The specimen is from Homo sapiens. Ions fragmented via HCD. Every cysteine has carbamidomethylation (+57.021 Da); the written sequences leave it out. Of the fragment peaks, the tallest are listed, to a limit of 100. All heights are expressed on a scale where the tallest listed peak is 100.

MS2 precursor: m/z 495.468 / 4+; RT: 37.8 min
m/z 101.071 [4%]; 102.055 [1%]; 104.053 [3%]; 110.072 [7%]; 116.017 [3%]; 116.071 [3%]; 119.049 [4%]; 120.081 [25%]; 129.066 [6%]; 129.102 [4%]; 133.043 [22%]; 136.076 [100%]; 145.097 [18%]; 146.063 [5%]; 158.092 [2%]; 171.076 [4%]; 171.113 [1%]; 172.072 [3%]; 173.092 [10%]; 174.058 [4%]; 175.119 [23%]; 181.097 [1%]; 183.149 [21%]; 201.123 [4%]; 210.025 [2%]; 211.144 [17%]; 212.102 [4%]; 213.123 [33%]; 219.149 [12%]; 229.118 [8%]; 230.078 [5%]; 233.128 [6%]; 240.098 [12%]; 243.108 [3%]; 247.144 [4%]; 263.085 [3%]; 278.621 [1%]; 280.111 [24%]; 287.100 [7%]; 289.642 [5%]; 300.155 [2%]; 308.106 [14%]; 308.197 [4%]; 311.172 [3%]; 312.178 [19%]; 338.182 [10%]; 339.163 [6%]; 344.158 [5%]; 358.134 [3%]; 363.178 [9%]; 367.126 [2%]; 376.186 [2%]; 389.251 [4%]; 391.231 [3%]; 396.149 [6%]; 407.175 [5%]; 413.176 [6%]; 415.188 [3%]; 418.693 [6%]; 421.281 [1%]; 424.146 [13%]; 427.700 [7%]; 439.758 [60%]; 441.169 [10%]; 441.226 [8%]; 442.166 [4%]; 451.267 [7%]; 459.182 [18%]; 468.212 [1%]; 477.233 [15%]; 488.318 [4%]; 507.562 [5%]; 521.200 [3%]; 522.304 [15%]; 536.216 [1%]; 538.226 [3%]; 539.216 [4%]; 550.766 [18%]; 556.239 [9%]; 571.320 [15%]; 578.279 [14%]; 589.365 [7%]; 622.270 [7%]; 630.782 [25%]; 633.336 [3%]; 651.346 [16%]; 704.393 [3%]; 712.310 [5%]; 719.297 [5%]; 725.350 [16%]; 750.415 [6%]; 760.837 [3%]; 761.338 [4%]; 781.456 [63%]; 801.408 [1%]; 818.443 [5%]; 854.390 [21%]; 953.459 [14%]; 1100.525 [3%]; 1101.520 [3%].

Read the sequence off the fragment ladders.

Precursor neutral mass is 1977.843 Da (m/z 495.468, charge state 4+).

y series (read from the C-terminus; start 19.018, water plus a proton):
y1 175.119: +156.101 = R
y2 312.178: +137.059 = H
y3 441.226: +129.048 = E
y4 578.279: +137.053 = H
y5 725.350: +147.071 = F
y6 854.390: +129.040 = E
y7 953.459: +99.069 = V
y8 1100.525: +147.066 = F
Remainder from the last y ion to MH+: 878.33 = a gap (residues unknown)

b ions in order from the N-terminus, measured from a proton (1.007):
b2 173.092: +172.085 = a gap (could be A + T, in either order)
b4 344.158: +171.066 = a gap (could be G + N, in either order)
b5 459.182: +115.024 = D
b6 556.239: +97.057 = P
b7 719.297: +163.058 = Y

b 719.297 plus y 1100.525 differs from the neutral mass plus two protons by 160.04 = C(+57.02)

Combined: [gap 172.085][gap 171.066]DPYCFVEFHEHR. These steps give only the mass of each gap.

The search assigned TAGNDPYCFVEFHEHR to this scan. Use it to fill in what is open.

TA weighs 172.085, for the gap of 172.085.
GN weighs 171.064, for the gap of 171.066.
Total: 1977.843 Da calculated, 1977.843 Da from the precursor.

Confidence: near certain, 99%
Fragment ions:
int. AG-CO: 101.071
immonium E: 102.055
immonium H: 110.072
immonium F: 120.081
int. AG: 129.066
immonium C(cam): 133.043
immonium Y: 136.076
a2+: 145.097
y1-NH3+: 158.092
int. GN: 172.072
b2+: 173.092
y1+: 175.119
int. VE-CO: 201.123
b3-H2O+: 212.102
int. FV-CO: 219.149
int. VE: 229.118
int. ND: 230.078
int. AGN: 243.108
int. FV: 247.144
int. CF-CO: 280.111
int. GND: 287.100
y4++: 289.642
int. CF: 308.106
y2+: 312.178
b4+: 344.158
int. AGND: 358.134
y5++: 363.178
int. FVE: 376.186
int. CFV: 407.175
y6-H2O++: 418.693
y6++: 427.700
b5-H2O+: 441.169
y3+: 441.226
b5+: 459.182
y7++: 477.233
y11+++: 507.562
int. CFVE: 536.216
b6-H2O+: 538.226
b6-NH3+: 539.216
y8++: 550.766
b6+: 556.239
y4+: 578.279
y9-NH3++: 622.270
y9++: 630.782
y10++: 712.310
b7+: 719.297
y5+: 725.350
y11++: 760.837
y11++ isotope: 761.338
y6+: 854.390
y7+: 953.459
y8+: 1100.525
y8+ isotope: 1101.520